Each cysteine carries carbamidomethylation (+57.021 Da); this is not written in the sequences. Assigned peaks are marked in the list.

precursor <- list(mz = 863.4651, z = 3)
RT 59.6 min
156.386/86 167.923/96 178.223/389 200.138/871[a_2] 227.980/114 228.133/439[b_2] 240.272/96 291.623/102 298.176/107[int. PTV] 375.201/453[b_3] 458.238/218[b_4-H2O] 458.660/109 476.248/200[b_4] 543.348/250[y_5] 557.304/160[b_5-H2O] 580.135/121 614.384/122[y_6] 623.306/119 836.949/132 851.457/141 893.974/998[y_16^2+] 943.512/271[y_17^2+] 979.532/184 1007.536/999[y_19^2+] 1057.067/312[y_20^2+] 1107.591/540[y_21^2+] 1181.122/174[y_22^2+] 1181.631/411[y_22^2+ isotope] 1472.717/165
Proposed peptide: NLFTVGAVPEVARPWSSYAPTVVK
Match confidence: 0.90
Formula: C121H186N30O33 | Monoisotopic mass: 2587.3799 Da | Precursor mass error: -2.5 ppm | Backbone bonds with an ion: 8 of 23 | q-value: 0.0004 | Organism: Mycolicibacterium smegmatis | Observed mass: 2587.373 Da | Stretches of unproven order: N1-L2, G6-A7, P9-Y18, P20-K24

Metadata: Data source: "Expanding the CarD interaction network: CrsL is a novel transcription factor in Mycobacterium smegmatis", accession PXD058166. The sample analysed here came from Mycolicibacterium smegmatis. Experimental condition: material: cells; genotype: CarD-FLAG; treatment: anhydrotetracycline induction; dose: 1 ng/mL anhydrotetracycline; time: exponential phase (6 h); medium: Middlebrook 7H9 with 0.2% glycerol and 0.05% Tween 80; extract: anti-FLAG immunoprecipitation eluate. Proteins were digested with trypsin. The measurements used Orbitrap Fusion Lumos as the mass spectrometer and HCD for fragmentation.